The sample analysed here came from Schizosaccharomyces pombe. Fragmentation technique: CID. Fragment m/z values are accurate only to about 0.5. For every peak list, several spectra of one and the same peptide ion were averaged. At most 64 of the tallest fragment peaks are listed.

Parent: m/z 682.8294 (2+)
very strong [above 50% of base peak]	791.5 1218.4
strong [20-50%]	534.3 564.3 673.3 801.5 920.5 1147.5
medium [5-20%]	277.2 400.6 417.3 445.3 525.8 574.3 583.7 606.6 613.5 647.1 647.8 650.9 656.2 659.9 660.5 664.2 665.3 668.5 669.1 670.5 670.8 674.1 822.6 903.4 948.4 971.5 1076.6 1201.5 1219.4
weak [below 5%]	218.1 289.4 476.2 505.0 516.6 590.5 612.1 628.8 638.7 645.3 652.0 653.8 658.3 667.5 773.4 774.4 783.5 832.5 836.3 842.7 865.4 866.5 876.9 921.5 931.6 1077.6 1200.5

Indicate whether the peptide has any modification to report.
Yes. Reportable: cyclisation to pyroglutamate on Q1 and oxidation on M8.

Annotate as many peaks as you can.
y2 +AK at 218.1 | y4 +QA at 417.3 | y5 +M[Oxidation] at 564.3 | y7 +NI at 791.5 | y8 +E at 920.5 | y9 2+ +F at 534.3 | b4 at 445.3 | b5 +E at 574.3 | b7 +NI at 801.5 | b8 +M[Oxidation] at 948.4 | b9 +Q at 1076.6 | b10 +A at 1147.5 | b11 +A at 1218.4 | y7-NH3 at 774.4 | y8-NH3 at 903.4 | b7-H2O at 783.5 | b11-H2O at 1200.5 | b11-NH3 at 1201.5 | y8 iso1 at 921.5 | b9 iso1 at 1077.6 | b11 iso1 at 1219.4

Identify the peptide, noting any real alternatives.
* Q[Gln->pyro-Glu]SVFENIM[Oxidation]QAAK [0.99]

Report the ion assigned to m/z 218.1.
m/z 218.1 = y2; the last 2 residues (AK), charge 1+.

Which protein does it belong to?
Probable mitochondrial pyruvate carrier 1 (mpc1, O74847), residues 121 to 132.

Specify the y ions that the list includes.
y2, y4, y5, y7, y8 and y9.

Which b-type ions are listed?
b4, b5, b7, b8, b9, b10 and b11.